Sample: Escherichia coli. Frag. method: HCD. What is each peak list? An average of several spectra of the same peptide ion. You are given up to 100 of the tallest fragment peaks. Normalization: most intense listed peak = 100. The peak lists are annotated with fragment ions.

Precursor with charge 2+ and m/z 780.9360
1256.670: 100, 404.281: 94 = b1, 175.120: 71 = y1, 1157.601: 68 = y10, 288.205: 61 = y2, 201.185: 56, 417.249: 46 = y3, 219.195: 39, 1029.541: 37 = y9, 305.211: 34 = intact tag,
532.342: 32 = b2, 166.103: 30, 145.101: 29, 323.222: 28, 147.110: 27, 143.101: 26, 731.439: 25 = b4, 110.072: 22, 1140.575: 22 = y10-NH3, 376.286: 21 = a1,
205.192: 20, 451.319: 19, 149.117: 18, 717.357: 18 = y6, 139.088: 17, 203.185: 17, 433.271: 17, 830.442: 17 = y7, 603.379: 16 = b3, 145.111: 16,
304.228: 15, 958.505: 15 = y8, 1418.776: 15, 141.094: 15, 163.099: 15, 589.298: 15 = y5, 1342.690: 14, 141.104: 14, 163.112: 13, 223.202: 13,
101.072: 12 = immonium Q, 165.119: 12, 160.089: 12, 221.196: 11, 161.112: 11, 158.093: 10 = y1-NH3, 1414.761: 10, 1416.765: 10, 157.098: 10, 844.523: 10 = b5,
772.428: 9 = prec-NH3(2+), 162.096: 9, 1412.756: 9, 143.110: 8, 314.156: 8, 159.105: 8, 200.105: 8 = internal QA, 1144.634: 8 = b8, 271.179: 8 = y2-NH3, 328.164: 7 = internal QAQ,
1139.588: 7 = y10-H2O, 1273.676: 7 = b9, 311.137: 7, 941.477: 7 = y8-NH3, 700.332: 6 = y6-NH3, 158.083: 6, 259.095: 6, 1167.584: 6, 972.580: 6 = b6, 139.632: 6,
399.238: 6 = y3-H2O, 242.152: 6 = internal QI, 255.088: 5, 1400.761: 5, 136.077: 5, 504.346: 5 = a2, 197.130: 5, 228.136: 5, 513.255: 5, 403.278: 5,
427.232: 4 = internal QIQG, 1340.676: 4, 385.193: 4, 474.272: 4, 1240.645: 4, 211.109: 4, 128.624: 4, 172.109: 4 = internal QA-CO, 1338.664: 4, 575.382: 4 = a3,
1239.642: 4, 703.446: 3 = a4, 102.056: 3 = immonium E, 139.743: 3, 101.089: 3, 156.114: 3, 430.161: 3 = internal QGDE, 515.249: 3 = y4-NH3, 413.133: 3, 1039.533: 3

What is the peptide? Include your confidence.
1) [+304.2054]-VQAQIQGDEIR: 99%

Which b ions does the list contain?
b1, b2, b3, b4, b5, b6, b8 and b9.

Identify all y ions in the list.
y1, y2, y3, y5, y6, y7, y8, y9 and y10.

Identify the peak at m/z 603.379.
At m/z 603.379 the ion is b3, which denotes the first 3 residues (VQA), charge 1+.

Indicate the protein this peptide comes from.
Nucleotide-binding protein YajQ (yajQ, P0A8E7), residues 121 to 131.